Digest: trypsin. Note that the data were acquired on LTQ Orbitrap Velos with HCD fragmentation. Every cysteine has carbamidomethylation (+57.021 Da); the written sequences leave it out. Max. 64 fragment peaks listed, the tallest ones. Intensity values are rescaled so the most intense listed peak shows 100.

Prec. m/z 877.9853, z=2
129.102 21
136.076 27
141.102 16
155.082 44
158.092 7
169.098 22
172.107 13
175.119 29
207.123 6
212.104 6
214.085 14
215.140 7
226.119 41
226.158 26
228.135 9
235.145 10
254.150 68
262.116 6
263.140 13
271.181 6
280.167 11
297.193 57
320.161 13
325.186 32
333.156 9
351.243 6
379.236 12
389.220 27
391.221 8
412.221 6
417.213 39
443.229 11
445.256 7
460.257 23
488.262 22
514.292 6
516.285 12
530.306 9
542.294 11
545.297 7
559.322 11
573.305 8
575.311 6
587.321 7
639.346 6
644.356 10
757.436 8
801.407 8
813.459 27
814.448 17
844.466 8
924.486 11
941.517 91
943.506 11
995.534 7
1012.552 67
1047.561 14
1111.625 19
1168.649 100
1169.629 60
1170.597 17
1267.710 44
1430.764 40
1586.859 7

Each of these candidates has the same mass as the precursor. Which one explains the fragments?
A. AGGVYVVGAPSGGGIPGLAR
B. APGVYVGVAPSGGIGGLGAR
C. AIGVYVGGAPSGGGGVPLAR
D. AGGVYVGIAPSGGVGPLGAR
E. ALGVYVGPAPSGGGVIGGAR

Answer: B
Matched b and y ions: 1 for A, 16 for B, 1 for C, 1 for D and 3 for E.

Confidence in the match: confident, 99%
Labelled peaks: Y immonium = 136.076, a2 = 141.102, int. PG = 155.082, y1-NH3 = 158.092, b2 = 169.098, y1 = 175.119, b3 = 226.119, int. GVA = 228.135, int. VY-CO = 235.145, int. PGV = 254.150, int. VY = 263.140, a4 = 297.193, int. GVY = 320.161, b4 = 325.186, int. PSGGI = 412.221, int. PGVY = 417.213, int. PGVYV = 516.285, y6 = 530.306, a6 = 559.322, int. PGVYVG = 573.305, b6 = 587.321, y9 = 757.436, b9 = 814.448, y10 = 844.466, y11-NH3 = 924.486, y11 = 941.517, y12-NH3 = 995.534, y12 = 1012.552, y13 = 1111.625, y14 = 1168.649, y15 = 1267.710, y16 = 1430.764, y18 = 1586.859